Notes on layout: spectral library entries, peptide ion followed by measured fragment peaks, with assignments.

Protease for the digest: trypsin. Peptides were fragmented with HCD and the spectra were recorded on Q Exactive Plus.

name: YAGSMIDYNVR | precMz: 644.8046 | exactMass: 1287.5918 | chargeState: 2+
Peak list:
120.081 [3022]
129.102 [4834]
130.086 [1730]
136.076 [9999] [immonium Y]
141.102 [917]
143.081 [861]
147.113 [2423]
157.134 [1666]
158.092 [763] [y1-NH3]
159.092 [1136]
169.097 [959]
169.133 [830]
173.128 [1233]
175.119 [4155] [y1]
181.109 [1608]
183.113 [717]
185.092 [716]
185.128 [1108]
185.165 [848]
187.144 [889]
197.128 [893]
199.180 [917]
201.123 [1708]
207.113 [3886] [a2]
209.103 [3664]
215.139 [964]
226.118 [746]
227.175 [923]
229.117 [1039]
234.145 [997]
235.106 [1572] [b2]
254.149 [720]
304.177 [1903]
322.187 [904]
444.294 [793]
551.293 [1783] [y4]
666.319 [834] [y5]
757.421 [842]
779.406 [706] [y6]
1054.500 [778] [y9]
$$$$
Confidence: 99%

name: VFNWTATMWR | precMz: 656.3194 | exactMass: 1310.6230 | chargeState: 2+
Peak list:
120.081 [9999] [immonium F]
127.087 [559]
129.102 [2917]
130.065 [1310]
130.087 [950]
131.082 [408]
132.081 [627]
136.076 [2644]
141.103 [1039]
143.118 [744]
147.113 [1068]
155.082 [653]
157.134 [518]
159.091 [2607] [immonium W]
169.097 [981]
169.134 [447]
170.060 [420]
173.128 [1016]
175.119 [2270] [y1]
183.149 [891]
185.165 [515]
186.124 [399]
187.088 [433]
187.145 [600]
197.129 [729]
199.181 [567]
201.123 [817]
207.113 [499]
211.145 [601]
214.097 [434]
215.140 [624]
217.135 [618]
219.149 [2131] [a2]
226.119 [446]
245.129 [485]
247.144 [810] [b2]
262.119 [610] [internal FN]
361.196 [399] [y2]
664.323 [534] [y5]
765.373 [755] [y6]
$$$$
Confidence: 99%

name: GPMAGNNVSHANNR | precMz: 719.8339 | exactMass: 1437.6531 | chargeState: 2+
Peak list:
127.087 [8186] [a2]
129.102 [5641]
130.086 [1133]
147.113 [1999]
153.102 [1243]
155.082 [8232] [b2]
158.092 [1707] [y1-NH3]
175.119 [9999] [y1]
201.104 [983]
209.105 [1087] [internal HA]
226.118 [1704]
226.153 [778]
229.097 [917]
234.142 [794]
245.129 [716]
258.125 [1056] [a3]
268.111 [3247] [b3-H2O]
269.106 [740]
272.135 [956] [y2-NH3]
281.161 [1113]
286.121 [2585] [b3]
289.161 [1524] [y2]
329.164 [1359] [a4]
338.179 [841]
357.159 [1669] [b4]
386.178 [723] [y3-NH3]
403.205 [1636] [y3]
474.241 [4024] [y4]
611.302 [3229] [y5]
625.234 [733] [b7-NH3]
655.389 [1763]
698.333 [6246] [y6]
701.372 [867]
702.351 [1181]
797.399 [1881] [y7]
911.444 [1934] [y8]
1025.472 [886]
1082.510 [3382] [y10]
1153.547 [2359] [y11]
1284.585 [1438] [y12]
$$$$
Confidence: 99%